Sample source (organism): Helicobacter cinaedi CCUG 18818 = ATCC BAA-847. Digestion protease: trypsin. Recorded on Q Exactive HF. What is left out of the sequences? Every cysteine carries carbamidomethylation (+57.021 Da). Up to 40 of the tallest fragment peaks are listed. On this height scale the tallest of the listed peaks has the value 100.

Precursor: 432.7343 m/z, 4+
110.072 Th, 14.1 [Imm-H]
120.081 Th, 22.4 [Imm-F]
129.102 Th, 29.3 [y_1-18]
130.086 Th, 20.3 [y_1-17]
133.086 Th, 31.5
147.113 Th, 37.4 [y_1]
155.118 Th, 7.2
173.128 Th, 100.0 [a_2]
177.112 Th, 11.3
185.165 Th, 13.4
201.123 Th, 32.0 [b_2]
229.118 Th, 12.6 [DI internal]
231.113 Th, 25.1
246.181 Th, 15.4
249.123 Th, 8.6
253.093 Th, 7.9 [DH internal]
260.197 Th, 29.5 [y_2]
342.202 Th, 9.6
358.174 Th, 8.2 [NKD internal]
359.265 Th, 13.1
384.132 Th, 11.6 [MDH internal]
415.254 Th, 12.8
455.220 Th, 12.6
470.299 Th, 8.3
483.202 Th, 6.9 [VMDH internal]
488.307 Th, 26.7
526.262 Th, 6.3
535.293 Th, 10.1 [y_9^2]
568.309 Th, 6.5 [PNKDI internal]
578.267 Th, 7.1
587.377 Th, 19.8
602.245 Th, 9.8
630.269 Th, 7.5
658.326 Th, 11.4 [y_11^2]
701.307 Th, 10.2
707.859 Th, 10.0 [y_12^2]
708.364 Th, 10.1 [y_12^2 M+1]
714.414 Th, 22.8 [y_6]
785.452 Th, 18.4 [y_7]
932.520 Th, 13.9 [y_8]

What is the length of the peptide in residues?
Number of residues: 15.

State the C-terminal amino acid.
The residue is lysine (K).

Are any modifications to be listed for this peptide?
No modifications to list.

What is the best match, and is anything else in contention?
  ISLVMDHFAPNKDIK [confident]